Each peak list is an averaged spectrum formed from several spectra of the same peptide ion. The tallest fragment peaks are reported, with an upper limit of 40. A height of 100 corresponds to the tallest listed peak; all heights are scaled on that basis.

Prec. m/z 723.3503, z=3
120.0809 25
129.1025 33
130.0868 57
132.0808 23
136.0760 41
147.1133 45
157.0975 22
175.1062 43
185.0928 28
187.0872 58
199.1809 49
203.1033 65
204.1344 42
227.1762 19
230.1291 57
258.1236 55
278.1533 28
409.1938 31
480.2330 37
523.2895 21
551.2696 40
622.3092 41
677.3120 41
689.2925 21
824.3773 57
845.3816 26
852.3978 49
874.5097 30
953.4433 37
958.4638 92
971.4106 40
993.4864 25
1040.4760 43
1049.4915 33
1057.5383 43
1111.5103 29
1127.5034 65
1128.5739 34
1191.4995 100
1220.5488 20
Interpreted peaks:
- 129.1025: y1-H2O
- 130.0868: y1-NH3
- 136.0760: imm(Y)
- 147.1133: y1
- 175.1062: a2
- 185.0928: b2-H2O
- 203.1033: b2
- 278.1533: y2
- 409.1938: y3
- 480.2330: y4
- 551.2696: y5
- 622.3092: y6
- 845.3816: b8
- 852.3978: y8
- 953.4433: y9
- 958.4638: b9
- 1040.4760: y10
- 1057.5383: b10
- 1111.5103: y11
- 1128.5739: b11
Best match: TTTSPHYGIVASTETAAAMMK (confident, 99%)
Modifications: none | Elemental formula: C92H150N24O32S2 | Calculated monoisotopic mass: 2167.0289 Da | Cleavages seen: 13 of 20 | Protein: Inducible lysine decarboxylase (cadA, P0A9H3) | Organism: Escherichia coli

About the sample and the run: The sample was sourced from Escherichia coli. Acquired with HCD fragmentation.